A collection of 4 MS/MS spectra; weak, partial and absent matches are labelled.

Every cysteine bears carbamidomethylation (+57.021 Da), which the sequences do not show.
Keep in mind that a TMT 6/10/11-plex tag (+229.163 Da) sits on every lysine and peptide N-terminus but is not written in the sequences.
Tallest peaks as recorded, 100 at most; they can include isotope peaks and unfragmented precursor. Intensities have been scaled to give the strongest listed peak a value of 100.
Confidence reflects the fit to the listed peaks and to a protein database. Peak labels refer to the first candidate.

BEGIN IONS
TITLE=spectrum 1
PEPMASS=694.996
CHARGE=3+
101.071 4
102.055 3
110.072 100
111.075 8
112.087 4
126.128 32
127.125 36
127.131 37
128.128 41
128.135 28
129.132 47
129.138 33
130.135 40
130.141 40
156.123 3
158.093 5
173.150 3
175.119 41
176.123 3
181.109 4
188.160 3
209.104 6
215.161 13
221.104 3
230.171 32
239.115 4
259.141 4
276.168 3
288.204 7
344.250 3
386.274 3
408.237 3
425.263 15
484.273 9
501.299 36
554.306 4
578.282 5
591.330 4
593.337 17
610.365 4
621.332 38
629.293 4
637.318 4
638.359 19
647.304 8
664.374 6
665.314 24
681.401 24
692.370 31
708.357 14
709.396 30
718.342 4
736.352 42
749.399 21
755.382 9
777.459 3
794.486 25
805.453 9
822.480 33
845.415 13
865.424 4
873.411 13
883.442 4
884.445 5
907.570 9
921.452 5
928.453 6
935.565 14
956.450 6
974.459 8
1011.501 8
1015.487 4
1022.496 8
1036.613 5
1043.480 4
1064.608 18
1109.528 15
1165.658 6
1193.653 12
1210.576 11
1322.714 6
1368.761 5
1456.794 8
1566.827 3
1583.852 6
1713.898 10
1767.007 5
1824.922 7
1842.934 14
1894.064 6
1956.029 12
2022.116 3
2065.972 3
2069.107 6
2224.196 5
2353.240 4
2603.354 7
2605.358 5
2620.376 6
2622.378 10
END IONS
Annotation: none made
Possible peptides: unidentified

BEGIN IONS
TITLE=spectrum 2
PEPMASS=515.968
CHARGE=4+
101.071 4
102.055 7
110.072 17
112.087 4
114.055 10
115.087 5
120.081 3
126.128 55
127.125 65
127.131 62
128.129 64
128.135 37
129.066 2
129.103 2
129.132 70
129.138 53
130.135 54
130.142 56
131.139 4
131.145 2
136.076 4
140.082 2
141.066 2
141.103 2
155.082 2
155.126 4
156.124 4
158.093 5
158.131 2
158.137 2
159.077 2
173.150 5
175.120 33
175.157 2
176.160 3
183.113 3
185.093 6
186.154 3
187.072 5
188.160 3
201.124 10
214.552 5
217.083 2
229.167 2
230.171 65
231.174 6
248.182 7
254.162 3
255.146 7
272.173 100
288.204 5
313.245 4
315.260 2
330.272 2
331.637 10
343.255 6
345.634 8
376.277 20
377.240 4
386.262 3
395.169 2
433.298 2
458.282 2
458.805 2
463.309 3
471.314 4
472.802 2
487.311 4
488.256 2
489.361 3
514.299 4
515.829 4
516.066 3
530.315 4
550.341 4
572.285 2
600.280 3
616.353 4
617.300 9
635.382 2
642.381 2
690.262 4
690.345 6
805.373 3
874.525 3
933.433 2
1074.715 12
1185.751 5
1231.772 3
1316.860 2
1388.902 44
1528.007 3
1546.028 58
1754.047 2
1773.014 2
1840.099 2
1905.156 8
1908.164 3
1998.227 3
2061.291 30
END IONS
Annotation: none made
Possible peptides: none found

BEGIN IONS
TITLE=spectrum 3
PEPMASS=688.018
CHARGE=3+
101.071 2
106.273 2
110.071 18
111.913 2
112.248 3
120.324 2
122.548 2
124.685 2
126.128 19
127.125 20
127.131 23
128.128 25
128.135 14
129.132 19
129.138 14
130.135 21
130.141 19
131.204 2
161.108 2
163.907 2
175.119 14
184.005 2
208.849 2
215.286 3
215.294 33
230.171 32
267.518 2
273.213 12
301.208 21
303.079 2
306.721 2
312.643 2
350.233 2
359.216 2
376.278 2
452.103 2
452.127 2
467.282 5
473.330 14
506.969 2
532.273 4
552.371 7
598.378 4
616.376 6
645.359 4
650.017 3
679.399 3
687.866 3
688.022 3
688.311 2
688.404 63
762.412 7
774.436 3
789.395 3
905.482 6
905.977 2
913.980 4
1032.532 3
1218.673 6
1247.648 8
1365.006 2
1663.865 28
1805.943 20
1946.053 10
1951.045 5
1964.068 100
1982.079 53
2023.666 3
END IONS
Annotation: none made
Possible peptides: unknown

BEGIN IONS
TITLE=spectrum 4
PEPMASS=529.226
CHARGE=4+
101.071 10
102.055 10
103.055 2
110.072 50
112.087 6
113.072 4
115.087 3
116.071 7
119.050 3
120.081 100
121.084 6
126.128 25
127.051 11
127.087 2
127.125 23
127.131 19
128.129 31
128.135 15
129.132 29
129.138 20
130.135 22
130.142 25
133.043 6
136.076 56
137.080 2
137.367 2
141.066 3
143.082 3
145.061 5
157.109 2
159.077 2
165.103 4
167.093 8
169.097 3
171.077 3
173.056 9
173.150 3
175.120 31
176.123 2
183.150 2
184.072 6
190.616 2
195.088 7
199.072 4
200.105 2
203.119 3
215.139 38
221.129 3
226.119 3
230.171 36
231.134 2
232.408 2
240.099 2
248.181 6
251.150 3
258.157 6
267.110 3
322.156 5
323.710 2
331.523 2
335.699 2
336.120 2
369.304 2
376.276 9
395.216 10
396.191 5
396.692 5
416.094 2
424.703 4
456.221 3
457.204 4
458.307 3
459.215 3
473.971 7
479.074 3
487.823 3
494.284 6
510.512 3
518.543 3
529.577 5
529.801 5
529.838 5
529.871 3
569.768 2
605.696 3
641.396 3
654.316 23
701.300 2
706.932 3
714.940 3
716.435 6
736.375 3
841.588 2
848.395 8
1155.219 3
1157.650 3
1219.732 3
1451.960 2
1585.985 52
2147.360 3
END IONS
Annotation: none made
Possible peptides: unassigned

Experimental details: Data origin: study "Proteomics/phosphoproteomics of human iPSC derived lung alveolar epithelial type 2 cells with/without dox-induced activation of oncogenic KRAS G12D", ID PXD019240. The sample is from Homo sapiens. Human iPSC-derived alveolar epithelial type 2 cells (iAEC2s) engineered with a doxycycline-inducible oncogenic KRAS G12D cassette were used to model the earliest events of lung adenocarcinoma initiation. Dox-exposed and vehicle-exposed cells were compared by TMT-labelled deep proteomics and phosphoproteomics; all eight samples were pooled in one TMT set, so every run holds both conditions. Cleaved with trypsin. Instrument of acquisition: Q Exactive HF-X. Peaks come from MaxQuant's processed lists, in which most multiply charged fragments are given as 1+.